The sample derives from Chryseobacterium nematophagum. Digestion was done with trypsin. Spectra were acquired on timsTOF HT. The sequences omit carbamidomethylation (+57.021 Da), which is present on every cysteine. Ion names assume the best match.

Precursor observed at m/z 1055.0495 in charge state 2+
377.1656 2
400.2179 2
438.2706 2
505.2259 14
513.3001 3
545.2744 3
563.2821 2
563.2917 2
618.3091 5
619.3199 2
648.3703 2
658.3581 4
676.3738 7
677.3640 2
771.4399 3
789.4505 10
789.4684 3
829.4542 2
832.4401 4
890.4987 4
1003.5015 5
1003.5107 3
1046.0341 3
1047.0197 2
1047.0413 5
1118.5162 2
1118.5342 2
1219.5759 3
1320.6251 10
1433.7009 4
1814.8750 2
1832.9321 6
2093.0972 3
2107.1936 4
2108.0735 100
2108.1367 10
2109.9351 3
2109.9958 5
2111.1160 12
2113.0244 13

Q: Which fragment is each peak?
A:
mz,ion
377.1656,y3 +DDK
505.2259,y5 +GA
618.3091,y6 +L
832.4401,y8 +TL
1003.5015,y10 +GN
1118.5342,y11 +D
1219.5759,y12 +T
1320.6251,y13 +T
1433.7009,y14 +I
1832.9321,y18
563.2821,b5
676.3738,b6 +L
789.4505,b7 +I
890.4987,b8 +T
545.2744,b5-H2O
658.3581,b6-H2O
771.4399,b7-H2O
648.3703,a6
1046.0341,p-H2O++
400.2179,internal-IGQT

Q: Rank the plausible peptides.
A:
1) YIGQTLITTDGNTLLGADDK | 99%

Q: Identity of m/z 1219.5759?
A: That peak, m/z 1219.5759, is y12: the last 12 residues (TDGNTLLGADDK), charge 1+.

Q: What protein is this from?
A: Peptidase T (pepT, A0A3M7TBY1), residues 135 to 154.

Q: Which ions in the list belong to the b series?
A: b5, b6, b7 and b8.